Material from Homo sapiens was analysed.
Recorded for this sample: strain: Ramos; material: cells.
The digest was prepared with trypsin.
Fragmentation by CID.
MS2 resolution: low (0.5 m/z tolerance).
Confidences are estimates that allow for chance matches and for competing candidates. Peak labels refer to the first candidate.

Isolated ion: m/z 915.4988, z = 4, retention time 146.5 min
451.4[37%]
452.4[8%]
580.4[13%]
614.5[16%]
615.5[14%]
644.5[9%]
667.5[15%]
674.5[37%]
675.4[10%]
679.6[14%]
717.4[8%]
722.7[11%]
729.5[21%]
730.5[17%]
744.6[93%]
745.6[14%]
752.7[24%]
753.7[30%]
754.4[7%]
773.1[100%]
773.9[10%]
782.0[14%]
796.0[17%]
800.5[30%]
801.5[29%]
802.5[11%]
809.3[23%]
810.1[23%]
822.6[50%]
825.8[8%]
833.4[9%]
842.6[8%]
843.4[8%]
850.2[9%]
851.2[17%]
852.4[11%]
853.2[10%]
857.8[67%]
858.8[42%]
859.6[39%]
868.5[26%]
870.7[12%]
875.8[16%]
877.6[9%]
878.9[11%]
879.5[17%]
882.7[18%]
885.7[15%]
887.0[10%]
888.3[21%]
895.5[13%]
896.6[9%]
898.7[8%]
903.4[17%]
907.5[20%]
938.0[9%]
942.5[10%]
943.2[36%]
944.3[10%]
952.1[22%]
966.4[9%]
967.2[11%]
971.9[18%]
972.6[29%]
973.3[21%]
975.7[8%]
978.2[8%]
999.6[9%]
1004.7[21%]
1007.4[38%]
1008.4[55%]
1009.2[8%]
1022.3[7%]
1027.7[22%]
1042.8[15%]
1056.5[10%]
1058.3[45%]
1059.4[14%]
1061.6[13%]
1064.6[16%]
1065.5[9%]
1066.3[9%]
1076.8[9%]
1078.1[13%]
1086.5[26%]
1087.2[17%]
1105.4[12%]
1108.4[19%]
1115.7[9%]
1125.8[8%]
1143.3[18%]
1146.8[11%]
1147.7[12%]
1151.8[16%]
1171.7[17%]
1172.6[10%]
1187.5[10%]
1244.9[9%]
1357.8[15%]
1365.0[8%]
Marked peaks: 451.4 (y1), 580.4 (y2), 717.4 (y3), 744.6 (y10^2), 773.1 (y11^2), 822.6 (y12^2), 907.5 (y14^2), 943.2 (y15^2), 1007.4 (y17^2), 1064.6 (y18^2), 1108.4 (y19^2), 1151.8 (y20^2), 1244.9 (y21^2), 674.5 (b3), 842.6 (b5), 1171.7 (b8), 1357.8 (b9), 888.3 (b14^2), 952.1 (b16^2), 1008.4 (b17^2), 1058.3 (b18^2), 1365.0 (b24^2), 754.4 (b4-NH3), 452.4 (y1 isotope), 675.4 (b3 isotope), 1172.6 (b8 isotope)
Candidate: [TMTpro]-QLQPASELWSSDGAAGLVGSLQEVTIHEK[TMTpro]
Reliability: very strong
Chemical formula: C149[13C]14H262N38[15N]4O52
Intensity explained: 38%
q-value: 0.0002
Neutral mass: 3657.966 Da
Order taken from the database: Q1-Q3, P4-A5, S6-L8, G13-A14, S20-V24, T25-I26